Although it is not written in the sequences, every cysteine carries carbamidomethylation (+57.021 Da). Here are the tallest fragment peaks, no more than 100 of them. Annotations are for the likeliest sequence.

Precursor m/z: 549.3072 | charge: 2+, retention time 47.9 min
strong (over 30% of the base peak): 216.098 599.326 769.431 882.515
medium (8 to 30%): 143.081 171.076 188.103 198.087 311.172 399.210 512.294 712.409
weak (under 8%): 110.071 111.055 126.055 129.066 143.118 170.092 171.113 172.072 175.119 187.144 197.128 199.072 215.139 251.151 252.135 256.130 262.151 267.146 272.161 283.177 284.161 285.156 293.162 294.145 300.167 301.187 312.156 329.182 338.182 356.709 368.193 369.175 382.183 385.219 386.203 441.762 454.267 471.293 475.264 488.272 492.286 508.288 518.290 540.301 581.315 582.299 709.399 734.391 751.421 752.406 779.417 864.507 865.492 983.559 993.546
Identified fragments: 175.119 -> y1, 262.151 -> y2, 399.210 -> y3, 512.294 -> y4, 599.326 -> y5, 300.167 -> y5²⁺, 712.409 -> y6, 356.709 -> y6²⁺, 769.431 -> y7, 385.219 -> y7²⁺, 882.515 -> y8, 441.762 -> y8²⁺, 983.559 -> y9, 492.286 -> y9²⁺, 216.098 -> b2, 329.182 -> b3, 386.203 -> b4, 382.183 -> y3-NH3, 581.315 -> y5-H2O, 582.299 -> y5-NH3, 751.421 -> y7-H2O, 752.406 -> y7-NH3, 864.507 -> y8-H2O, 865.492 -> y8-NH3, 198.087 -> b2-H2O, 199.072 -> b2-NH3, 311.172 -> b3-H2O, 312.156 -> b3-NH3, 368.193 -> b4-H2O, 369.175 -> b4-NH3, 188.103 -> a2, 301.187 -> a3, 540.301 -> precursor-H2O²⁺, 143.118 -> LG-CO internal, 171.113 -> LG internal, 187.144 -> TL-CO internal, 197.128 -> TL-H2O internal, 215.139 -> TL internal, 251.151 -> LH internal, 272.161 -> TLG internal, 338.182 -> SLH internal, 110.071 -> imm H
Ranked matches:
1. NTLGISLHSR (99%)
Monoisotopic mass: 1096.5989 Da | Bond coverage: 9 of 9 | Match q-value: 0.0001 | Taxon: Dehalobacter restrictus | Observed mass: 1096.600 Da | Residues the ladder does not order: none

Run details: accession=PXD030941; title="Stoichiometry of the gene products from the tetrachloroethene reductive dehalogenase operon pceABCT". Species of origin: Dehalobacter restrictus. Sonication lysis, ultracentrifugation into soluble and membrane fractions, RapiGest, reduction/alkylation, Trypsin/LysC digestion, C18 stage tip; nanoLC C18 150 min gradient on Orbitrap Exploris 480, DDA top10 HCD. enzyme=trypsin. Fragmentation was carried out by HCD, with Orbitrap Exploris 480 as the instrument.